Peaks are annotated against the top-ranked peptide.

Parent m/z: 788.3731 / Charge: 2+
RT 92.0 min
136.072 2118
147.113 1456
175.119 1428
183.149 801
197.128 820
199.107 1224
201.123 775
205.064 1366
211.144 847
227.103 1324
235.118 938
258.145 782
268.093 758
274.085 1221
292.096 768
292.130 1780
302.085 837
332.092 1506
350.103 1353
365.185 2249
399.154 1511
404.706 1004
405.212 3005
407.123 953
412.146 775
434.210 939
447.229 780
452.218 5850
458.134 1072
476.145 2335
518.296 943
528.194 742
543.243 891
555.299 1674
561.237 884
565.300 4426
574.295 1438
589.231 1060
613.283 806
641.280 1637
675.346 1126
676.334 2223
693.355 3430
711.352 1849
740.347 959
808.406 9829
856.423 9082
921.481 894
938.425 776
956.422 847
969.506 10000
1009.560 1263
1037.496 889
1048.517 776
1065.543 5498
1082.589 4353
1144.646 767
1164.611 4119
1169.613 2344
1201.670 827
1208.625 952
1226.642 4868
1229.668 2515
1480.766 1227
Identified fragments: 147.113 y1, 365.185 y3, 452.218 y4, 565.300 y5, 693.355 y6, 856.423 y7, 969.506 y8, 1082.589 y9, 1169.613 y10, 1226.642 y11, 350.103 b3, 407.123 b4, 434.210 y4-H2O, 675.346 y6-H2O, 676.334 y6-NH3, 1208.625 y11-H2O, 332.092 b3-H2O, 476.145 b5-H2O, 543.243 b6-CH4SO, 589.231 b6-H2O, 201.123 internal-SI, 205.064 internal-M[Oxidation]G, 258.145 internal-GSI, 274.085 internal-SM[Oxidation]G-H2O, 292.096 internal-SM[Oxidation]G, 292.130 internal-YQ, 405.212 internal-LYQ, 518.296 internal-ILYQ
Possible identities:
  DSM[Oxidation]GSILYQLSSMK - near certain
Modifications: oxidation on M3
Elemental formula: C66H110N16O24S2
Precursor error: -0.2 ppm
Order taken from the database: D1-M3, S12-M13
Probable co-eluting peptide: AAPEGDELVESVVGSIPHQAAER, 3+, precursor 787.73. Ions: 175.119 y1, 574.295 y5, 711.352 y6, 808.406 y7, 1065.543 y10, 1164.611 y11

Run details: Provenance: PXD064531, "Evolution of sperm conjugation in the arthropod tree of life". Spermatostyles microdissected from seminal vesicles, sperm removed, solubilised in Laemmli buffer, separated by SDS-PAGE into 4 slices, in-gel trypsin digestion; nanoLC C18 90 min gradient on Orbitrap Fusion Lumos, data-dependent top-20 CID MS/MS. Sample details: organism: Cuerna striata; material: spermatostyles (pooled from several males); extract: SDS-PAGE gel slice, in-gel tryptic digest; fraction: gel slice 2. Proteins were proteolysed with trypsin. Analysis was carried out on Orbitrap Fusion Lumos.